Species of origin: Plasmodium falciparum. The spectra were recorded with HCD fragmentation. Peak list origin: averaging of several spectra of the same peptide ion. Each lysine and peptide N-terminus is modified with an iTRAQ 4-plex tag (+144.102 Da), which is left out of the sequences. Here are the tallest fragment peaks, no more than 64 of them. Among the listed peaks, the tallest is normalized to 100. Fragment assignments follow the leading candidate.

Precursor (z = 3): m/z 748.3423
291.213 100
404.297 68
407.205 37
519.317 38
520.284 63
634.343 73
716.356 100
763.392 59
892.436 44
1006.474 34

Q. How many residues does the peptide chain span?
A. 16 residues in total.

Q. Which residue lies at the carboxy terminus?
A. Lysine, K.

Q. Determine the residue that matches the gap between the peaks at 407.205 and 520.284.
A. The two peaks differ by 113.079; this matches leucine or isoleucine (L/I), residue mass 113.084.

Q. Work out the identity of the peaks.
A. 291.213 y1, 404.297 y2, 519.317 y3, 763.392 y5, 892.436 y6, 1006.474 y7, 407.205 b2, 520.284 b3

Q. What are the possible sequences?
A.
#1 FDINNNM(+15.99)NNNEEDDIK: very strong, 99%

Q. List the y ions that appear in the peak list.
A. y1, y2, y3, y5, y6 and y7.